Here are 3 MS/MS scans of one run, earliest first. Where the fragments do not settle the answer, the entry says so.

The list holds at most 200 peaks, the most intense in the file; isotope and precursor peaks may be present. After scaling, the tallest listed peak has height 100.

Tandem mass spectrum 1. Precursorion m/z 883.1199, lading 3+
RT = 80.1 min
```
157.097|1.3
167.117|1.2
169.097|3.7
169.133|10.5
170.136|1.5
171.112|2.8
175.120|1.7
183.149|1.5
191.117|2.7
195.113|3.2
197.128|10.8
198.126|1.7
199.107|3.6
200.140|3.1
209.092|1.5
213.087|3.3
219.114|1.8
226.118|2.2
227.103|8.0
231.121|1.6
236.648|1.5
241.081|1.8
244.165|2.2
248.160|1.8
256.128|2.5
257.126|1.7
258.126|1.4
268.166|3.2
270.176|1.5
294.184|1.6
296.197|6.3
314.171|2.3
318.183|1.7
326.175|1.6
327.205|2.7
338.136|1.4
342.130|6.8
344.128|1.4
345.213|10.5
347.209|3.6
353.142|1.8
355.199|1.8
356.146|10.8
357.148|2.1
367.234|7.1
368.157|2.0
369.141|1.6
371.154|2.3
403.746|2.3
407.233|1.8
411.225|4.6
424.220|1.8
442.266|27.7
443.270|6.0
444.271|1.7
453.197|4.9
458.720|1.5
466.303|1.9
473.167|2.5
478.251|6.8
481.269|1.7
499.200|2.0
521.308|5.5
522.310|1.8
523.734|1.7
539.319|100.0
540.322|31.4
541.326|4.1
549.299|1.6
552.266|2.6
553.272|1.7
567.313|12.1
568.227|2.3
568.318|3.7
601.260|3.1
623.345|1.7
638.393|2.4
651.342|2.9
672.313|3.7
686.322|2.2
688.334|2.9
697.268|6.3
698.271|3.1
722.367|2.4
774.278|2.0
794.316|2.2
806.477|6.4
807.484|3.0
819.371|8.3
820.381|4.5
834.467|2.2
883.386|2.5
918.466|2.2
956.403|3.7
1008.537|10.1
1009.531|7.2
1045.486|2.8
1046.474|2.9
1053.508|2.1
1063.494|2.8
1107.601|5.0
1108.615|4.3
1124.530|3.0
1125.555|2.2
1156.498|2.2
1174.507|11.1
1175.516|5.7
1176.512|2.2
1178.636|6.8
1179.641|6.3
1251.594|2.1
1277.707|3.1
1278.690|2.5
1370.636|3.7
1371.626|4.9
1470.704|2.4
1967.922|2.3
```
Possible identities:
1) FAKMPDEPEEPVVAVSS[+27.9949]PAVPPPTK	low
2) FAKMPDEPEEPVVAVS[+27.9949]SPAVPPPTK	low
Localization is not certain.
Ions assigned (top candidate): 539.319: y_5; 540.322: y_5 isotope; 442.266: y_4; 1174.507: b_10; 356.146: int. EPE; 197.128: int. PV; 345.213: y_3; 169.133: int. PV-CO; 1008.537: y_10; 819.371: b_7; 227.103: int. EP; 367.234: int. PVVA; 1178.636: y_12; 342.130: int. PDE; 478.251: b_4; 806.477: y_8; 697.268: int. PDEPEE; 1179.641: y_12 isotope; 296.197: int. PVV; 443.270: y_4 isotope; 1175.516: b_10 isotope; 521.308: y_5-H2O; 1107.601: y_11; 453.197: int. PEEP; 820.381: b_7 isotope; 541.326: y_5 2nd isotope; 169.097: int. PA; 672.313: b_6-H2O; 1370.636: b_12; 199.107: int. PT; 347.209: b_3; 213.087: int. PD; 195.113: int. PP; 268.166: int. PAV; 698.271: int. PDEPEE isotope; 200.140: int. AK; 1277.707: y_13; 807.484: y_8 isotope; 171.112: int. VA; 1045.486: b_9; 327.205: y_3-H2O; 191.117: a_2; 552.266: int. PEEPV; 473.167: int. MPDE; 638.393: y_6; 403.746: y_8 2+; 371.154: int. SS[+27.9949]PA; 568.227: int. PDEPE; 1176.512: b_10 2nd isotope; 1156.498: b_10-H2O; 357.148: int. EPE isotope; 466.303: int. PVVAV; 219.114: b_2; 248.160: y_2; 522.310: y_5-H2O isotope; 444.271: y_4 2nd isotope; 553.272: int. PEEPV isotope; 294.184: int. VPP; 209.092: int. EP-H2O; 458.720: b_8 2+; 170.136: int. PV-CO isotope; 344.128: int. MPD; 338.136: int. EPE-H2O; 167.117: int. PP-CO

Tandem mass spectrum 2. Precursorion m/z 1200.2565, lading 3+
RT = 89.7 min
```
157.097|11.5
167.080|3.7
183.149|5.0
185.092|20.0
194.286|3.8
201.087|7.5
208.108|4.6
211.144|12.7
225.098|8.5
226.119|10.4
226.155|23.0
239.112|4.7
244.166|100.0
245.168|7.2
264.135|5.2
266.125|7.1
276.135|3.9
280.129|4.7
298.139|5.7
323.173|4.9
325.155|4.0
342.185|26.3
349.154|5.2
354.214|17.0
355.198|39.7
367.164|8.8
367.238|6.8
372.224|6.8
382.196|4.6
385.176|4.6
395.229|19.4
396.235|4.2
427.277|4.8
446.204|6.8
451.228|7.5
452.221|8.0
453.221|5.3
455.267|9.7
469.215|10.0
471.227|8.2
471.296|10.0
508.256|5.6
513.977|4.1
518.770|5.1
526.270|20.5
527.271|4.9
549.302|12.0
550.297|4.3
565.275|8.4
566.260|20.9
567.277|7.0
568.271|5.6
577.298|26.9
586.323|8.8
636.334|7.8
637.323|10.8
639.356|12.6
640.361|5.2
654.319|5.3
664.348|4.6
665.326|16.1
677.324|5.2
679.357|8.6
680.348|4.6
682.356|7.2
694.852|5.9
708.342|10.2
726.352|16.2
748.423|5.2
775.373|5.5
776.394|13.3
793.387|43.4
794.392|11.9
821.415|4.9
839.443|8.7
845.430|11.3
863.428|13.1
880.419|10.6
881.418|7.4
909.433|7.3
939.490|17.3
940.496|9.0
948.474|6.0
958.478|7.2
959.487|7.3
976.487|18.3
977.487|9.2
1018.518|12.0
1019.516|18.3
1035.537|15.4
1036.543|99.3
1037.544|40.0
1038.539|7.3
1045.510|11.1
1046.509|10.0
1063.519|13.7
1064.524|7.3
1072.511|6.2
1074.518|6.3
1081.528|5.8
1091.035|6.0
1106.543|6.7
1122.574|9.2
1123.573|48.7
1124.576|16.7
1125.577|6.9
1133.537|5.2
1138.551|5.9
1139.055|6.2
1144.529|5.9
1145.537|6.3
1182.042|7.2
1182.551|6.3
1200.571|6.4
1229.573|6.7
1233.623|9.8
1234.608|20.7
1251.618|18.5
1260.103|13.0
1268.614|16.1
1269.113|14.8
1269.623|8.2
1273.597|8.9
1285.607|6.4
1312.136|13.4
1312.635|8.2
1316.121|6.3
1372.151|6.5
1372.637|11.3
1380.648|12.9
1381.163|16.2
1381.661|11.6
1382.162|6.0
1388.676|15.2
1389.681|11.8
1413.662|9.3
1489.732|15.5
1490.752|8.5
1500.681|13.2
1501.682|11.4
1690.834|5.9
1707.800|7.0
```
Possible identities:
1) EAPSPLMIHSPQMSQFQSLTHQSPPQQN[+0.9840]VQPK	high
2) EAPSPLMIHSPQMSQFQSLTHQSPPQQ[+0.9840]NVQPK	very low
3) EAPSPLMIHSPQMSQFQSLTHQSPPQ[+0.9840]QNVQPK	very low
Localization is not certain.
Bond coverage: 18 of 31
Ions assigned (top candidate): 244.166: y_2; 1036.543: y_9; 1123.573: y_10; 793.387: y_14-NH3 2+; 1037.544: y_9 isotope; 355.198: y_3-NH3; 577.298: b_6-H2O; 342.185: int. PLM; 226.155: y_2-H2O; 566.260: int. PPQQN[+0.9840]; 1234.608: y_11-NH3; 526.270: int. PSPLM; 185.092: int. PS; 395.229: int. PSPL; 1251.618: y_11; 1019.516: y_9-NH3; 976.487: b_9; 939.490: y_8; 354.214: y_3-H2O; 1124.576: y_10 isotope; 726.352: b_7; 665.326: int. PPQQN[+0.9840]V; 1268.614: y_22 2+; 1489.732: y_13; 1388.676: y_12; 1269.113: y_22 2+ isotope; 1063.519: b_10; 1312.136: y_23 2+; 1260.103: y_22-NH3 2+; 1380.648: y_24 2+; 211.144: int. PL; 639.356: int. PSPLMI; 1389.681: y_12 isotope; 157.097: int. PS-CO; 845.430: y_15 2+; 1045.510: b_10-H2O; 226.119: int. PQ; 708.342: b_7-H2O; 1046.509: b_10-H2O isotope; 471.296: y_4; 1233.623: y_11-H2O; 455.267: int. PLMI; 977.487: b_9 isotope; 940.496: y_8 isotope; 1273.597: b_23-NH3 2+; 367.164: b_4-H2O; 586.323: y_5; 839.443: b_8; 679.357: int. PLMIHS; 225.098: int. HS; 1269.623: y_22 2+ 2nd isotope; 1312.635: y_23 2+ isotope; 201.087: b_2; 451.228: int. PPQQ; 1064.524: b_10 isotope; 959.487: b_9-H2O isotope; 1038.539: y_9 2nd isotope; 958.478: b_9-H2O; 245.168: y_2 isotope; 266.125: int. HQ; 1125.577: y_10 2nd isotope; 372.224: y_3; 1106.543: y_10-NH3; 1229.573: b_22-H2O 2+; 1372.151: y_24-NH3 2+; 1690.834: y_30-H2O 2+; 694.852: y_12 2+; 1081.528: y_19-H2O 2+; 298.139: b_3; 568.271: int. PQQN[+0.9840]V; 640.361: int. PSPLMI isotope; 518.770: y_9 2+; 183.149: int. PL-CO; 323.173: int. PPQ; 821.415: b_8-H2O; 527.271: int. PSPLM isotope; 239.112: int. TH; 280.129: b_3-H2O; 385.176: b_4; 396.235: int. PSPL isotope; 276.135: int. QF; 167.080: int. PS-H2O

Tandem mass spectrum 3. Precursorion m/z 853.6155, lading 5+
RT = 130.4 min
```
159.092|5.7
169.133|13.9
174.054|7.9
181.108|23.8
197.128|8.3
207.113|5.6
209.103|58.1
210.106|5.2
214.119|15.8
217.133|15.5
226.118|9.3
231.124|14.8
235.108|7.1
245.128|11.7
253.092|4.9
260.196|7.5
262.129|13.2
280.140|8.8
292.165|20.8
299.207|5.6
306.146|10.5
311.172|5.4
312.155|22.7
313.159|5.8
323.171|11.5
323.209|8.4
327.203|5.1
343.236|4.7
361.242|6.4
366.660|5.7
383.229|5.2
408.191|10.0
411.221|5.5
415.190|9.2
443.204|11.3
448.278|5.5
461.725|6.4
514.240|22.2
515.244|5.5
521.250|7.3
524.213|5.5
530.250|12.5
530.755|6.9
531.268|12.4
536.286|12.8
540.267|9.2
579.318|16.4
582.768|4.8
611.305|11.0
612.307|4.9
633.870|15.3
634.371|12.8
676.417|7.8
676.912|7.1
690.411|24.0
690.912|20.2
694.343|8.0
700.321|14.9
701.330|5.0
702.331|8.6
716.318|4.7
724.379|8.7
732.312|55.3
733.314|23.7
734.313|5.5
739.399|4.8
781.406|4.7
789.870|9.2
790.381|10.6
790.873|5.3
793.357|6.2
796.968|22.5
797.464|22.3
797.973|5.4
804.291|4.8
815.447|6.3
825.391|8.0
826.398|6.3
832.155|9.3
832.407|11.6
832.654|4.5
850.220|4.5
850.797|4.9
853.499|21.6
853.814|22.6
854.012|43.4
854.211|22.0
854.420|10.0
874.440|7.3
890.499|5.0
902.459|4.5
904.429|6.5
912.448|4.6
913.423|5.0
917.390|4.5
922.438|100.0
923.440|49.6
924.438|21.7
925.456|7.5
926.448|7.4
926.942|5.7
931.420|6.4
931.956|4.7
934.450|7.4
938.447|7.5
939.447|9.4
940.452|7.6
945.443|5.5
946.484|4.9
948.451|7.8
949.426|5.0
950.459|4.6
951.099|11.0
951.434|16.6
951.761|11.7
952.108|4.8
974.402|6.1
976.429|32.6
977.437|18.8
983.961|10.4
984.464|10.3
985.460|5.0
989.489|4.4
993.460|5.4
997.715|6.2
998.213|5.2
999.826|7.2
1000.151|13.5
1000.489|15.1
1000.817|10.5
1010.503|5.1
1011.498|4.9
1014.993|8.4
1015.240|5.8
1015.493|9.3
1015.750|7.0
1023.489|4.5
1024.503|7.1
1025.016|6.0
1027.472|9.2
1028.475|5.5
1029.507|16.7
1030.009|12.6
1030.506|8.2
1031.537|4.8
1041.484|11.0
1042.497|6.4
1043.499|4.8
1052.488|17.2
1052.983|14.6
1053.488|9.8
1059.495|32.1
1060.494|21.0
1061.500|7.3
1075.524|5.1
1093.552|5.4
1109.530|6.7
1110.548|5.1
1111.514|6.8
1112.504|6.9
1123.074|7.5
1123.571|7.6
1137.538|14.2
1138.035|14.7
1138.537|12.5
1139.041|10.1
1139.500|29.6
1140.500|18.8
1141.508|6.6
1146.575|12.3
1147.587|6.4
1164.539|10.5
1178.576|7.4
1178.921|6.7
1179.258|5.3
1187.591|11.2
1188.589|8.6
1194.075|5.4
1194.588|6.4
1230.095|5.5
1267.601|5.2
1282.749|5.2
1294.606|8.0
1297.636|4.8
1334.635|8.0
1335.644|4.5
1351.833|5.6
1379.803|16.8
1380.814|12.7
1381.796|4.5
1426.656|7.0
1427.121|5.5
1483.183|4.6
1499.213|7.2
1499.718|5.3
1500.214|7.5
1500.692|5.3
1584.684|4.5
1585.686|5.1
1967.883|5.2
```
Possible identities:
1) HAAYAW[+31.9898]PFYKPVDVEALGLHDYC[+57.0215]DIIKHPMDMSTIK	high
Bond coverage: 27 of 35
Ions assigned: 922.438: y_8; 209.103: b_2; 732.312: b_6; 923.440: y_8 isotope; 976.429: b_8; 1059.495: y_9; 1139.500: b_9; 181.108: a_2; 733.314: b_6 isotope; 312.155: int. PVD; 514.240: b_5; 924.438: y_8 2nd isotope; 1060.494: y_9 isotope; 292.165: int. YK; 1140.500: b_9 isotope; 977.437: b_8 isotope; 1052.488: y_17 2+; 951.434: b_24 3+ isotope; 579.318: y_5; 217.133: int. PF-CO; 1000.489: y_26 3+ 2nd isotope; 1138.035: y_19 2+ isotope; 1052.983: y_17 2+ isotope; 1137.538: y_19 2+; 169.133: int. PV-CO; 1000.151: y_26 3+ isotope; 262.129: b_3-H2O; 536.286: int. PFYK; 530.250: y_9 2+; 1138.537: y_19 2+ 2nd isotope; 951.761: b_24 3+ 2nd isotope; 245.128: int. PF; 443.204: b_4; 1187.591: y_10; 611.305: int. PVDVEA; 1041.484: y_9-H2O; 951.099: b_24 3+; 306.146: int. AAY; 1000.817: y_26 3+ 3rd isotope; 983.961: y_16 2+; 984.464: y_16 2+ isotope; 1139.041: y_19 2+ 3rd isotope; 408.191: int. PFY; 1053.488: y_17 2+ 2nd isotope; 939.447: b_16 2+; 415.190: b_7 2+; 789.870: b_13 2+; 540.267: int. PVDVE; 280.140: b_3; 1188.589: y_10 isotope; 197.128: int. PV; 694.343: y_6; 1334.635: y_23-H2O 2+; 825.391: y_7; 260.196: y_2; 1500.214: y_26 2+ 2nd isotope; 926.448: y_15 2+; 934.450: y_24 3+; 521.250: y_9-H2O 2+; 1061.500: y_9 2nd isotope; 999.826: y_26 3+; 1499.213: y_26 2+; 1024.503: b_18 2+; 235.108: int. AY; 530.755: y_9 2+ isotope; 1141.508: b_9 2nd isotope; 904.429: y_8-H2O; 461.725: y_8 2+; 361.242: y_3; 826.398: y_7 isotope; 313.159: int. PVD isotope; 926.942: y_15 2+ isotope; 366.660: b_6 2+; 159.092: immonium W; 207.113: int. AY-CO; 411.221: int. PVDV; 448.278: y_4; 515.244: b_5 isotope; 524.213: int. AYAW[+31.9898]; 734.313: b_6 2nd isotope; 1194.075: y_20 2+; 1499.718: y_26 2+ isotope; 1267.601: b_10; 210.106: b_2 isotope; 612.307: int. PVDVEA isotope; 253.092: int. HD; 343.236: y_3-H2O

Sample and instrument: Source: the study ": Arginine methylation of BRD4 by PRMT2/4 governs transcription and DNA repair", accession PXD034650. Sample: Homo sapiens. Conditions of this sample: strain: HEK293T; material: Myc-BRD4 immunoprecipitate gel band; genotype: overexpression of Myc-BRD4. The protease used was trypsin. Instrument: Orbitrap Fusion Lumos, HCD.